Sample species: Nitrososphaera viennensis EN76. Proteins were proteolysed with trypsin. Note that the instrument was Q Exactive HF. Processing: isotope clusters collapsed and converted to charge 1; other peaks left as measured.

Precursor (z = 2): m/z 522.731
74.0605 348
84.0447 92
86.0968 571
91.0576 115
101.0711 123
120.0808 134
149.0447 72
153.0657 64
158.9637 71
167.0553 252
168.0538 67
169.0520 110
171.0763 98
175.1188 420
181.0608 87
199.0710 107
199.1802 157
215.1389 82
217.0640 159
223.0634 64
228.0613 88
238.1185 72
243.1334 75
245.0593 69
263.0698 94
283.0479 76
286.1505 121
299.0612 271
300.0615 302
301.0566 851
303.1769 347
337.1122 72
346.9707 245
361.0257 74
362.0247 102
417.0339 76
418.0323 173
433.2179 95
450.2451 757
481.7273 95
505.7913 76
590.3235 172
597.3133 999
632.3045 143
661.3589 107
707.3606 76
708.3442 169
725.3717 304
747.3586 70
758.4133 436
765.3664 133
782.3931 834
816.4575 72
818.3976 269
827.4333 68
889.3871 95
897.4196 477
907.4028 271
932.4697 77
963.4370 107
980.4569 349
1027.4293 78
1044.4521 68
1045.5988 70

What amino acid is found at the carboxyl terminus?
Arginine, i.e. R.

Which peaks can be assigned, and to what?
175.1188 [y1], 303.1769 [y2], 450.2451 [y3], 597.3133 [y4], 725.3717 [y5], 782.3931 [y6], 897.4196 [y7], 263.0698 [b2], 286.1505 [y2-NH3], 433.2179 [y3-NH3], 708.3442 [y5-NH3], 765.3664 [y6-NH3], 199.0710 [b2-CH4SO], 245.0593 [b2-H2O], 1044.4521 [precursor], 84.0447 [imm(Q-NH3)], 101.0711 [imm(Q)], 120.0808 [imm(F)]

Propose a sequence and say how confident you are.
M(+15.99)N(+0.98)GQFFQR
Posterior probability: 99%

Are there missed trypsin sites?
No, none.

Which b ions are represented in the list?
b2.